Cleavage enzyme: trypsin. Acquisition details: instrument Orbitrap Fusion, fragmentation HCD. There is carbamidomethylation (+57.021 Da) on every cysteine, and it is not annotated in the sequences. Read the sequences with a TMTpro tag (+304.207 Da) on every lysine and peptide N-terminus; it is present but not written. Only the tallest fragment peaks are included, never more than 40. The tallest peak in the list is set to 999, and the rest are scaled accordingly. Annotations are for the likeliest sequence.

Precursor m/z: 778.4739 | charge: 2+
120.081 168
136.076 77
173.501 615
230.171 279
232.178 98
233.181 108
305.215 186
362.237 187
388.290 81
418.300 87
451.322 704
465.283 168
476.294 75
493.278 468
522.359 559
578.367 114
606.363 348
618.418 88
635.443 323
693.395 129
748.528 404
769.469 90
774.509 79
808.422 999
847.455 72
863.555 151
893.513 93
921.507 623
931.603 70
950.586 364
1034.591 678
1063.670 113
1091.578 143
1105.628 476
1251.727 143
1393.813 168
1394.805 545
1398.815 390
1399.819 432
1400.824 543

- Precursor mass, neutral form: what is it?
  M = (m/z − 1.00728) × 2 = 1554.933 Da.

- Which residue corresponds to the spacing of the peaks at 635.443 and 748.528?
  The spacing of 113.085 matches leucine or isoleucine (L/I), whose residue mass is 113.084.

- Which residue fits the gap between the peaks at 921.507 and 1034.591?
  The gap is 113.084, which matches leucine or isoleucine (L/I), residue mass 113.084.

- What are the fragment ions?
  y1: 451.322
y2: 522.359
y3: 635.443
y4: 748.528
y5: 863.555
y6: 950.586
y7: 1063.670
b1: 362.237
b2: 493.278
b3: 606.363
b4: 693.395
b5: 808.422
b6: 921.507
b7: 1034.591
b8: 1105.628
y3-NH3: 618.418
a2: 465.283
a3: 578.367
a6: 893.513
prec-H2O++: 769.469
tag ion: 305.215

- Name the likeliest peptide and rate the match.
  * GMISDLLAK (confidence 0.99)

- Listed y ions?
  y1, y2, y3, y4, y5, y6 and y7.